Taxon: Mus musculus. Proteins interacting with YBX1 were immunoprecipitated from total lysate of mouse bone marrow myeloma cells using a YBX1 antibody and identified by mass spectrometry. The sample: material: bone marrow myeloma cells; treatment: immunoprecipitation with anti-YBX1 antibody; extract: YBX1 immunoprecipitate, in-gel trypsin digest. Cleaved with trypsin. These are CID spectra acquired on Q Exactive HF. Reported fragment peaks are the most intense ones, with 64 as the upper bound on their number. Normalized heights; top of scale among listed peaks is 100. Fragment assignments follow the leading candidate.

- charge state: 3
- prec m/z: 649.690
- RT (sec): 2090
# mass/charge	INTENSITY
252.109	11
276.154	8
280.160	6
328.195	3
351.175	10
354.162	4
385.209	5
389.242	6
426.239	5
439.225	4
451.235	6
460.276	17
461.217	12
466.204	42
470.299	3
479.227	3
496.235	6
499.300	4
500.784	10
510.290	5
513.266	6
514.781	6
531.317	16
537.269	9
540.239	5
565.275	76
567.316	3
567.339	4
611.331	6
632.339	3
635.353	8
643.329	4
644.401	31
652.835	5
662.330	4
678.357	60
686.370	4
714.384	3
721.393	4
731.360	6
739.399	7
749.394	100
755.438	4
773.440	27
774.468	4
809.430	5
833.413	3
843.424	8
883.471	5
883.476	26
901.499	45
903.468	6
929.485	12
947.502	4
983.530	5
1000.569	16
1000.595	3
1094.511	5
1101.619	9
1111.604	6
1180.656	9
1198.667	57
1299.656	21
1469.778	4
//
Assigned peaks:
ion	m/z
y2	276.15
y3	389.24
y4	460.28
y5	531.32
y6	644.40
y7	773.44
y8	901.50
y9	1000.57
y9++	500.78
y10	1101.62
y11	1198.67
y12++	635.35
b2	252.11
b3	351.18
b4	466.20
b5	565.28
b6	678.36
b7	749.39
b9	947.50
y7-H2O	755.44
y8-H2O	883.48
y9-NH3	983.53
y11-H2O	1180.66
b9-H2O	929.49
b10-H2O++	514.78
b12-H2O++	643.33
b14-H2O	1469.78
int. ELAA	385.21
Candidates, best first:
1. [Carbamidomethyl]-GHVDVLAPTVQELAALEK, probability 65%
2. GH[Carbamidomethyl]VDVLAPTVQELAALEK, probability 10%